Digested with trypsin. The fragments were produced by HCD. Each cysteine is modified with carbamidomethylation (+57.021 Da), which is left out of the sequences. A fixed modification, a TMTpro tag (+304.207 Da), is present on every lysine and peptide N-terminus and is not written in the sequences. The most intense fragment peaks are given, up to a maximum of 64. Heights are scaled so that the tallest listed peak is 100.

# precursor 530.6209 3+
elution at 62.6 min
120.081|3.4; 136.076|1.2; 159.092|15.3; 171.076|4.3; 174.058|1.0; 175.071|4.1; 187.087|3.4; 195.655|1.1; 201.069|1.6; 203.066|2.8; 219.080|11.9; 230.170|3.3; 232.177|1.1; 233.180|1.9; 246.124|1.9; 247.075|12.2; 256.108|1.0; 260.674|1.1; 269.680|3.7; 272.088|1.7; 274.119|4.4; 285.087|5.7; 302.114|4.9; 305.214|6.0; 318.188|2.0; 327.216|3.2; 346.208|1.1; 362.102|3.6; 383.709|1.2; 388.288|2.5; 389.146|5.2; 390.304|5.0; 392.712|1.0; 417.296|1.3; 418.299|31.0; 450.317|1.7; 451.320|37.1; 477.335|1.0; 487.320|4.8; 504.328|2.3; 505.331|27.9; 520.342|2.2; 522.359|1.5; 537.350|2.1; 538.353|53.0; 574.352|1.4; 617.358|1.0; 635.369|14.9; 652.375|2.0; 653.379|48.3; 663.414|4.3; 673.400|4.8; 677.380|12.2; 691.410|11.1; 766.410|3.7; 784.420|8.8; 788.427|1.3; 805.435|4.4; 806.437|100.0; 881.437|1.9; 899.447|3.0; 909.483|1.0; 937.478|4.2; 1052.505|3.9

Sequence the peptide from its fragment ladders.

Neutral mass 1588.841 Da (precursor m/z 530.6209, 3+).

The y ions, taken from the C-terminus, build up from water plus a proton (19.018):
y1 451.320: +432.302 = K(+304.21)
y2 538.353: +87.033 = S
y3 653.379: +115.026 = D
y4 784.420: +131.041 = M
y5 899.447: +115.027 = D
Interval from the last y ion to the full peptide (MH+): 690.40 = a gap that this step does not resolve

We read the b series from the N-terminus, starting from a proton (1.007):
b1 418.299: +417.292 = L/I with the terminal +304.21
b2 505.331: +87.032 = S
b3 691.410: +186.079 = W
b4 806.437: +115.027 = D
b5 937.478: +131.041 = M
b6 1052.505: +115.027 = D
How far from the last b ion to MH+ minus water? 519.33 = a gap (could be K(+304.21) + S, in either order)

Peptide: ISWDMDSK | calculated mass: 1588.842 Da. The masses do not tell L from I, so that choice is not read from the ladders.

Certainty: very strong
Fragment matches:
451.320: y1
538.353: y2
269.680: y2²⁺
653.379: y3
784.420: y4
392.712: y4²⁺
899.447: y5
418.299: b1
505.331: b2
691.410: b3
806.437: b4
937.478: b5
1052.505: b6
520.342: y2-H2O
260.674: y2-H2O²⁺
635.369: y3-H2O
318.188: y3-H2O²⁺
766.410: y4-H2O
383.709: y4-H2O²⁺
881.437: y5-H2O
487.320: b2-H2O
673.400: b3-H2O
788.427: b4-H2O
390.304: a1
477.335: a2
663.414: a3
909.483: a5
175.071: internal DS-CO
203.066: internal DS
219.080: internal DM-CO
246.124: internal SW-CO
247.075: internal DM
256.108: internal SW-H2O
274.119: internal SW
302.114: internal WD
362.102: internal DMD
389.146: internal SWD
159.092: immonium W
305.214: whole tag